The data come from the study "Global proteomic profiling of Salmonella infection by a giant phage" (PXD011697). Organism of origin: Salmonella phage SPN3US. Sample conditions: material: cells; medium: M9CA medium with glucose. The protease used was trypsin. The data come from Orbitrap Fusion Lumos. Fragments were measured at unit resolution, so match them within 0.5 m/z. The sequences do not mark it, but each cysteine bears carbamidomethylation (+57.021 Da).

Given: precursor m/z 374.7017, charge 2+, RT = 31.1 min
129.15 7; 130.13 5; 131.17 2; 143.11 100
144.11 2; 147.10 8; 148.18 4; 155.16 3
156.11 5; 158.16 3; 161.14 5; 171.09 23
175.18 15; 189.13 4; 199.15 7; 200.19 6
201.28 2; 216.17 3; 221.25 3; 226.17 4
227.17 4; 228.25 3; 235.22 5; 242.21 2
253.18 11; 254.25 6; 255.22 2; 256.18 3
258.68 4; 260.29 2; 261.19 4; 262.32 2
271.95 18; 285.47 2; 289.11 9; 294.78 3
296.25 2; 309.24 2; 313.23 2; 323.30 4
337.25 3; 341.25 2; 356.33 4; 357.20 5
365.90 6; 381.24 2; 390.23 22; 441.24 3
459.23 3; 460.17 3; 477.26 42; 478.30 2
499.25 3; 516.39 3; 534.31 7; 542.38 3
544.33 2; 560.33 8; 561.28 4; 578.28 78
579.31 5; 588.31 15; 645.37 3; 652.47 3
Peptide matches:
- GLTSTNR (99%)
Modified residues: none; Molecular formula: C29H53N11O12; Theoretical neutral mass: 747.3875 Da; Mass error: +1.8 ppm; Matched intensity: 56%; Bonds covered: 5 of 6; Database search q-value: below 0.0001
Peak assignments: {"y1+": 175.18, "y2+": 289.11, "y3+": 390.23, "y4+": 477.26, "y5+": 578.28, "b2+": 171.09, "y4-H2O+": 459.23, "b4-H2O+": 341.25, "a2+": 143.11, "y4+ 13C": 478.30, "y5+ 13C": 579.31}